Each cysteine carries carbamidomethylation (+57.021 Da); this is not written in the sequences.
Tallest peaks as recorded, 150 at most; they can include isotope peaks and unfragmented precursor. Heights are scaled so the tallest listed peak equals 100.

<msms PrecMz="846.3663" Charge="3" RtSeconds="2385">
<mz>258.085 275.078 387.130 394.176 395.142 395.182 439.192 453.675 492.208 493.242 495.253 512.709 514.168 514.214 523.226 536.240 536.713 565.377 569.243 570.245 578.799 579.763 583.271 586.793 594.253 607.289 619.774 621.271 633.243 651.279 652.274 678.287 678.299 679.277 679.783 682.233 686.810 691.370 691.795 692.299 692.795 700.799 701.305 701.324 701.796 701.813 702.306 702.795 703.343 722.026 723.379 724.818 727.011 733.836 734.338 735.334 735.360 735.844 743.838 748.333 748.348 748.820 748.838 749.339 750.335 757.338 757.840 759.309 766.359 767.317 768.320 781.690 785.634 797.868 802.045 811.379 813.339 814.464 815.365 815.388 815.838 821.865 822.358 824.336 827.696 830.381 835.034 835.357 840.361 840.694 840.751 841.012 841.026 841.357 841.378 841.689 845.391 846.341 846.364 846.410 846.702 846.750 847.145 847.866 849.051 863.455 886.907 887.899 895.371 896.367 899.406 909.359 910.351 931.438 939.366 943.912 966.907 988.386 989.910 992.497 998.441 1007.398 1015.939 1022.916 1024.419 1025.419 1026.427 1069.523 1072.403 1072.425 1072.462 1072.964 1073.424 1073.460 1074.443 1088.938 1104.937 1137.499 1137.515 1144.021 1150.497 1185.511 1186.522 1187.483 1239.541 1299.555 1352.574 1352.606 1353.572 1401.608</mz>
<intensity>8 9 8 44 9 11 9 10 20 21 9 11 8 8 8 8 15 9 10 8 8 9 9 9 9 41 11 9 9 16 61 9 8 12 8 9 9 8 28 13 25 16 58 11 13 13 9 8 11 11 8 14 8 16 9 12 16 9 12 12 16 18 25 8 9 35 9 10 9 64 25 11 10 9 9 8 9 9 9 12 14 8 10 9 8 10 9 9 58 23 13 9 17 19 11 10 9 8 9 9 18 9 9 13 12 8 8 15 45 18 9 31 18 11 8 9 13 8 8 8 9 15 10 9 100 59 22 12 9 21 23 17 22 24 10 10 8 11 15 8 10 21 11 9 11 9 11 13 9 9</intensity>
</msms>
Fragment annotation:
y3 394.18
y4 493.24
y5 607.29
y6 767.32
y7 895.37
y8 1024.42
y8++ 512.71
y9 1137.50
y9++ 569.24
y10++ 619.77
y11 1352.61
b4 523.23
b5 652.27
b7 909.36
b8 1072.43
b8++ 536.71
b9 1185.51
b10 1299.56
b11++ 700.80
b12++ 757.34
b13++ 821.87
b16++ 1022.92
b17++ 1072.46
y7-H2O++ 439.19
y8-NH3 1007.40
y12-NH3++ 724.82
b11-H2O++ 691.80
b12-H2O++ 748.33
b12-NH3++ 748.84
b13-NH3++ 813.34
b19-NH3++ 1187.48
p-H2O+++ 840.36
p+++ 846.36
int(CN) 275.08
int(CEP) 387.13
y3 isotope 395.18
b11-H2O++ isotope 692.30
b12-NH3++ isotope 749.34
b12++ isotope 757.84
y6 isotope 768.32
p-H2O+++ isotope 840.69
p-H2O+++ 2nd isotope 841.03
p-H2O+++ 3rd isotope 841.36
p+++ isotope 846.70
y7 isotope 896.37
y8 isotope 1025.42
y8 2nd isotope 1026.43
b17++ isotope 1072.96
b8 isotope 1073.42
b17++ 2nd isotope 1073.46
b9 isotope 1186.52
Rank 1: KAYCEPCYINTLEQCNVCSK
P(correct): 0.99
Theoretical neutral mass: 2536.0855 Da | Error: -3.3 ppm | Bond coverage: 13 of 19 | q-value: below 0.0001 | Source protein: Lipoma-preferred partner (LPP, Q93052) | Precursor neutral mass: 2536.077 Da

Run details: Source organism: Homo sapiens. Recorded for this sample: material: esophagogastric junction tissue. The digestion used trypsin. Spectrometer: autoflex.